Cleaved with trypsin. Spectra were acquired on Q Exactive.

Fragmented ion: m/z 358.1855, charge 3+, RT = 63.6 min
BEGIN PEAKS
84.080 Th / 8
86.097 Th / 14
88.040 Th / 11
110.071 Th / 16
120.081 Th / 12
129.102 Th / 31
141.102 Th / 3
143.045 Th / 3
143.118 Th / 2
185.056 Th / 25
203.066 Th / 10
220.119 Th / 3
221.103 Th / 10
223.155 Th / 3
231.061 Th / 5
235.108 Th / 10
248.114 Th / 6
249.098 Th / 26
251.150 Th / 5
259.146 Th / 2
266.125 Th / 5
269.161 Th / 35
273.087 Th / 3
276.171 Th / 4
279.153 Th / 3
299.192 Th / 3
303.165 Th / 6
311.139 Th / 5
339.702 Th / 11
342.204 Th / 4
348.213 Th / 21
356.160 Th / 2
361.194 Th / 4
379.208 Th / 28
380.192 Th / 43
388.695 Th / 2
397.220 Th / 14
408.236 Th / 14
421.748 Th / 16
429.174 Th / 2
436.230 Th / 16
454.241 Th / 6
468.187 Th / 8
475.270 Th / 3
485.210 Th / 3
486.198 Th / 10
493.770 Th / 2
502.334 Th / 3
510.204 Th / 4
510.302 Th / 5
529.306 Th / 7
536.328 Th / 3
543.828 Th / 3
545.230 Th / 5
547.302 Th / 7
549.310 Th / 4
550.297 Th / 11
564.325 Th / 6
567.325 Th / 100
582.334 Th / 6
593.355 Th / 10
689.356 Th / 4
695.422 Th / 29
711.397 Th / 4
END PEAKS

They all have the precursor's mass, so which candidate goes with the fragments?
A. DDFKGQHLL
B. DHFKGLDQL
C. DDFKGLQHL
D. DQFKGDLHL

The answer is C.

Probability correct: 0.99
Peaks accounted for:
  269.161 y2
  397.220 y3
  510.302 y4
  567.325 y5
  695.422 y6
  348.213 y6(2+)
  421.748 y7(2+)
  231.061 b2
  251.150 y2-18
  379.208 y3-18
  380.192 y3-17
  550.297 y5-17
  339.702 y6-17(2+)
  545.230 b5-18
  88.040 a1
  203.066 a2
  266.125 internal QH
  276.171 internal FK
  436.230 internal GLQH
  84.080 K-17 immonium
  86.097 L/I immonium
  110.071 H immonium
  120.081 F immonium